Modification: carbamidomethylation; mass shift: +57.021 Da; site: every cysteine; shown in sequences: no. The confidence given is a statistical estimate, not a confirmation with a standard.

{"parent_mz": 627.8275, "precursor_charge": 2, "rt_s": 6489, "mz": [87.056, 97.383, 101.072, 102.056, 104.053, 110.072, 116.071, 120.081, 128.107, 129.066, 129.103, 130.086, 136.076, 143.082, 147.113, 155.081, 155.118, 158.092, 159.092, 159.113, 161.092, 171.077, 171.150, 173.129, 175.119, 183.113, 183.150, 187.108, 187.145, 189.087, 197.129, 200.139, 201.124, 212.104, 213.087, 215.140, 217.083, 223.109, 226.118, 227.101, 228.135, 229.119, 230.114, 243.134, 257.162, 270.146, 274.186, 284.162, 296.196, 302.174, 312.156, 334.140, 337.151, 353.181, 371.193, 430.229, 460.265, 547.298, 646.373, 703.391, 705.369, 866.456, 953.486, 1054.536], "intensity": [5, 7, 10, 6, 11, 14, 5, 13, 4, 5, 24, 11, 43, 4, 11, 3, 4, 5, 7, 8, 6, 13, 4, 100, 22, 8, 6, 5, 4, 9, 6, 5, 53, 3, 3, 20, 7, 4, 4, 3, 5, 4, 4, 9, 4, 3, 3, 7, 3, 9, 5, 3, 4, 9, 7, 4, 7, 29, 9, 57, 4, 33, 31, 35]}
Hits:
- SLTSYGVSWVR 0.99
Mods: none
Calculated monoisotopic mass: 1253.6404 Da
Mass error: +0.0 ppm
Share of listed intensity explained: 70%
Bond coverage: 9 of 10
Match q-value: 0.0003
Observed mass: 1253.640 Da
Specificity: one end was not made by the enzyme
Peak identities:
y1 175.119
y2 274.186
y3 460.265
y4 547.298
y5 646.373
y6 703.391
y7 866.456
y8 953.486
y9 1054.536
b2 201.124
b3 302.174
y1-NH3 158.092
y2-NH3 257.162
b2-H2O 183.113
b3-H2O 284.162
b4-H2O 371.193
a2 173.129
internal VS-CO 159.113
internal TS-CO 161.092
internal TS-H2O 171.077
internal VS 187.108
internal LT-CO 187.145
internal TS 189.087
internal LT-H2O 197.129
internal LT 215.140
Imm-Y 136.076
Imm-W 159.092

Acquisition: For digestion, trypsin was used. Acquisition details: instrument Q Exactive HF, fragmentation HCD.